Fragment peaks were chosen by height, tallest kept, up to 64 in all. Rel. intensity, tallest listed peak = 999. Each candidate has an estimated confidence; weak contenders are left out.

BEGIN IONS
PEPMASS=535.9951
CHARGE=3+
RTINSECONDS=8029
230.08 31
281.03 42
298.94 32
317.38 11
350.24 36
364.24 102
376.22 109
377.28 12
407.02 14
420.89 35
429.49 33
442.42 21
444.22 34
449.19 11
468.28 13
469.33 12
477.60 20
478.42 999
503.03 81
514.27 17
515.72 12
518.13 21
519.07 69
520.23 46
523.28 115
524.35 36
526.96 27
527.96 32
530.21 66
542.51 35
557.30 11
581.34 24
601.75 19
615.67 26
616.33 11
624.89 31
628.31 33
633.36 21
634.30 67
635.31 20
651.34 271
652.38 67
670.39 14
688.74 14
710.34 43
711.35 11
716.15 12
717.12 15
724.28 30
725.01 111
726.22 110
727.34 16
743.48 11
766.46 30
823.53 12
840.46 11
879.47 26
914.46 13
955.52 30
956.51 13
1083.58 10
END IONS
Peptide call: [+229.1629]-RVLELDQFK[+229.1629]
Confidence: 0.99
Mods: a TMT 6/10/11-plex tag on the N-terminus and a TMT 6/10/11-plex tag on K9; Formula: C68[13C]8H126N16[15N]2O19; Theoretical neutral mass: 1604.9656 Da; Error: -1.3 ppm; Share of listed intensity explained: 62%; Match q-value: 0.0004; Protein: X-ray repair cross-complementing protein 6 (Xrcc6, P23475); Precursor neutral mass: 1604.963 Da; Order taken from the database: R1-E4
Labelled peaks: 376.22 y1 | 523.28 y2 | 651.34 y3 | 766.46 y4 | 879.47 y5 | 364.24 b4 2+ | 420.89 b5 2+ | 955.52 b6 | 478.42 b6 2+ | 542.51 b7 2+ | 633.36 y3-H2O | 634.30 y3-NH3 | 581.34 b3-NH3 | 377.28 y1 isotope | 524.35 y2 isotope | 635.31 y3-NH3 isotope | 652.38 y3 isotope | 956.51 b6 isotope

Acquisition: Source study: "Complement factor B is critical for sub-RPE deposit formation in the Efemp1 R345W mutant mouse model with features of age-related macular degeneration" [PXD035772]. Derived from Mus musculus. The digesting enzyme was trypsin. Spectra from Orbitrap Fusion Lumos, fragmentation method CID. Fragment tolerance: 0.5 m/z.